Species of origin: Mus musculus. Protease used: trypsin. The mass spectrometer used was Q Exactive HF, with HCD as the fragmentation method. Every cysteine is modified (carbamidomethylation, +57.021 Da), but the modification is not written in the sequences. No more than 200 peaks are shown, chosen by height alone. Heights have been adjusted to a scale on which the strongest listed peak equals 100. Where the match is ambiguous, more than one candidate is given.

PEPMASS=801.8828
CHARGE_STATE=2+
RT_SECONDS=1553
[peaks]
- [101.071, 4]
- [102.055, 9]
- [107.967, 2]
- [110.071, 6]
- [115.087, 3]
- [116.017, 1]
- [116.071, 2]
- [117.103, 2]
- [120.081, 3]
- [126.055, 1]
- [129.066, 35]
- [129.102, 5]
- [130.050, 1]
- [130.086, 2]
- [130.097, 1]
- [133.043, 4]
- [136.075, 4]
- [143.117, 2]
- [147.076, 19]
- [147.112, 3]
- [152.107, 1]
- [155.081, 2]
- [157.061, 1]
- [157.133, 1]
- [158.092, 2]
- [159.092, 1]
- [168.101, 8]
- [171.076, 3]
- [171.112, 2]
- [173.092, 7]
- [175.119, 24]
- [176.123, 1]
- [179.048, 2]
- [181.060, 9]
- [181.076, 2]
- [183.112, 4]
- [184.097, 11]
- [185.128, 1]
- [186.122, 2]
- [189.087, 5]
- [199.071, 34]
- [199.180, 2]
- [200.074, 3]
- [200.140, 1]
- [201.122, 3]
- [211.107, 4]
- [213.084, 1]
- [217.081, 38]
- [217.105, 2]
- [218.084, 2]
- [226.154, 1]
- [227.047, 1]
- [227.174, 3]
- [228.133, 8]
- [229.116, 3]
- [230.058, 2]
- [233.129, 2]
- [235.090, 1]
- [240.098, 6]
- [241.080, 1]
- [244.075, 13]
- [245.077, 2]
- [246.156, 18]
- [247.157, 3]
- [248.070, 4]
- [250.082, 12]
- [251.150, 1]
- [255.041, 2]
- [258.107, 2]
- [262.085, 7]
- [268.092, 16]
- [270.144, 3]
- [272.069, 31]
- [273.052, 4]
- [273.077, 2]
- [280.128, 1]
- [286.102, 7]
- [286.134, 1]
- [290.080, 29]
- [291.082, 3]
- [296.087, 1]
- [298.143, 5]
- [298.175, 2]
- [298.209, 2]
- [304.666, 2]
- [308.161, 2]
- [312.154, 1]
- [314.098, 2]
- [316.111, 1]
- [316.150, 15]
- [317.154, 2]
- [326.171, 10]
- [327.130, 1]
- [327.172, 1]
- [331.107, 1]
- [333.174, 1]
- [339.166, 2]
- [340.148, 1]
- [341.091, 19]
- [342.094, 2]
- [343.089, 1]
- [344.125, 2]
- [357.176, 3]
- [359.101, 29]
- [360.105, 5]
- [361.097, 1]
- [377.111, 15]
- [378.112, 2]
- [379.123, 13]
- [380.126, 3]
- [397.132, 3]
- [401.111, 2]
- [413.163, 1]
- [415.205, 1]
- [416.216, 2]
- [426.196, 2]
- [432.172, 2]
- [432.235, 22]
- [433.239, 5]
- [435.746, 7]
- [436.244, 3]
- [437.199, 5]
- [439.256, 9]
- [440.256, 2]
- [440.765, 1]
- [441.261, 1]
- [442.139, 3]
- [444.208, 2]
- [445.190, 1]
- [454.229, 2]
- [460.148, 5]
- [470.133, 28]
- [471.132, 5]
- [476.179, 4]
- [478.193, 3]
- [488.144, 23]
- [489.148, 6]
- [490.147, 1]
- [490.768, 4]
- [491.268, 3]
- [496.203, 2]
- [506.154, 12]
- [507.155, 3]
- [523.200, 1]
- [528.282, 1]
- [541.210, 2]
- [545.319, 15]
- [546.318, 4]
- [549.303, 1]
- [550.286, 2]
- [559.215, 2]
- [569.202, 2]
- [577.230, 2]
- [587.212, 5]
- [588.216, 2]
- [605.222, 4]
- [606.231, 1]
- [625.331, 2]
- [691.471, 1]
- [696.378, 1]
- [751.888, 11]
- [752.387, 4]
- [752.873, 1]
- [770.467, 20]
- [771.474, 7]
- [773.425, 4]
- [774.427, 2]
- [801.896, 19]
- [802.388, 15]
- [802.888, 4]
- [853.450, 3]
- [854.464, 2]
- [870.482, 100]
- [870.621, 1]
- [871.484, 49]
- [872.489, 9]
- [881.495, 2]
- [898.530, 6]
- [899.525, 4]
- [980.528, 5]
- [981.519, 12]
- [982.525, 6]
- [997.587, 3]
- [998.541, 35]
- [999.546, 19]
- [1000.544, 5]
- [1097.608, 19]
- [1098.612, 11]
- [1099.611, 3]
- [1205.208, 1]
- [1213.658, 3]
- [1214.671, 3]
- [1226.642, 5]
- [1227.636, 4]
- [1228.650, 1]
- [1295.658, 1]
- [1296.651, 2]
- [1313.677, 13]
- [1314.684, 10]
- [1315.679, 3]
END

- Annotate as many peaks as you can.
  y1 +R = 175.12, y2 +A = 246.16, y3 +W = 432.24, y4 +L = 545.32, y5 +K[+100.0160] = 773.43, y6 +P = 870.48, y6²⁺ = 435.75, y7 +Q = 998.54, y8 +V = 1097.61, y8²⁺ = 549.30, y9 +E = 1226.64, y10 +S = 1313.68, b2 +EC = 290.08, b3 +S = 377.11, b4 +E = 506.15, b5 +V = 605.22, y1-NH3 = 158.09, y3-NH3 = 415.21, y6-NH3 = 853.45, y7-NH3 = 981.52, y10-NH3 = 1296.65, b2-H2O = 272.07, b3-H2O = 359.10, b4-H2O = 488.14, b5-H2O = 587.21, a1 = 102.06, a2 = 262.09, a5 = 577.23, int. SE-CO = 189.09, int. SE-H2O = 199.07, int. VQ-CO = 200.14, int. EV-CO = 201.12, int. EV-H2O = 211.11, int. SE = 217.08, int. VQ = 228.13, int. EV = 229.12, int. CS-H2O = 230.06, int. CS = 248.07, int. PK[+100.0160]-CO = 298.18, int. SEV = 316.15, int. PK[+100.0160] = 326.17, int. EVQ-H2O = 339.17, int. EVQ = 357.18, int. PK[+100.0160]L = 439.26, int. SEVQ = 444.21, int. QPK[+100.0160] = 454.23, int. CSEV = 476.18, int. K[+100.0160]LW = 528.28, int. PK[+100.0160]LW = 625.33, immonium Q = 101.07, immonium C(cam) = 133.04, immonium W = 159.09, y1 M+1 = 176.12, int. SE-H2O M+1 = 200.07, int. SE M+1 = 218.08, y2 M+1 = 247.16, b2 M+1 = 291.08, int. SEV M+1 = 317.15, int. PK[+100.0160] M+1 = 327.17, b3-H2O M+1 = 360.11, b3 M+1 = 378.11, y3 M+1 = 433.24, y6²⁺ M+1 = 436.24, int. PK[+100.0160]L M+1 = 440.26, int. PK[+100.0160]L M+2 = 441.26, b4-H2O M+1 = 489.15, b4-H2O M+2 = 490.15, b4 M+1 = 507.16, y4 M+1 = 546.32, b5-H2O M+1 = 588.22, b5 M+1 = 606.23, y5 M+1 = 774.43, y6 M+1 = 871.48, y6 M+2 = 872.49, y7-NH3 M+1 = 982.53, y7 M+1 = 999.55, y7 M+2 = 1000.54, y8 M+1 = 1098.61, y8 M+2 = 1099.61, y9 M+1 = 1227.64, y9 M+2 = 1228.65, y10 M+1 = 1314.68, y10 M+2 = 1315.68

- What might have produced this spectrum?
  ECSEVQPK[+100.0160]LWAR
Reliability: confident